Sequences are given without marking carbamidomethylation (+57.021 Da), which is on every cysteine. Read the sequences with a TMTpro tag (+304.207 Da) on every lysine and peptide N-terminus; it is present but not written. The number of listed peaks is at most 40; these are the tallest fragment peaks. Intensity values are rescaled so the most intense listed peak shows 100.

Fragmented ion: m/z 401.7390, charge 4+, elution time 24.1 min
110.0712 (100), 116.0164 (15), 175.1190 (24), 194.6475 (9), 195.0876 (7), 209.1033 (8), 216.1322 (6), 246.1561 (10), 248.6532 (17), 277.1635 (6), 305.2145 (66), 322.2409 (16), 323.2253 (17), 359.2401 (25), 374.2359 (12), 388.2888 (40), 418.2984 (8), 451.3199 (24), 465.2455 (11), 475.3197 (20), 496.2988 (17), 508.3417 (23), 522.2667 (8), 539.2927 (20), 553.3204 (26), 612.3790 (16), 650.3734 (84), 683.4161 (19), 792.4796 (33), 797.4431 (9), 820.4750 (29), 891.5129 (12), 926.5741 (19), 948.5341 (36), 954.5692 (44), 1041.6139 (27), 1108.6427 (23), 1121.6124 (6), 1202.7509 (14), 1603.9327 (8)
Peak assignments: {"y1+ +R": 175.1190, "y2+ +A": 246.1561, "y3+ +L": 359.2401, "y4+ +H": 496.2988, "y4++": 248.6532, "y5+ +G": 553.3204, "y5++": 277.1635, "y6+ +P": 650.3734, "b1+ +C": 465.2455, "b2+ +G": 522.2667, "b3+ +K": 954.5692, "b5+ +PG": 1108.6427, "a3+": 926.5741, "precursor+": 1603.9327, "internal-GH": 195.0876, "imm H": 110.0712, "cleaved tag": 305.2145}
Match: CGKPGHLAR
Reliability: 99%
Modifications: only the fixed ones; Molecular formula: C57[13C]14H120N18[15N]4O17S; Calculated monoisotopic mass: 1602.9274 Da; Intensity explained: 54%; Cleavages seen: 8 of 8; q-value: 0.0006; Neutral mass: 1602.927 Da; Order not shown by the fragments: none

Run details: The sample was obtained from Rattus norvegicus. Sample details: material: hippocampus; time: aged (70 weeks old at start); tmt mix: ethanol gavage and water gavage rats; fraction: 13. The protease used was trypsin. Instrument for these spectra: Q Exactive HF.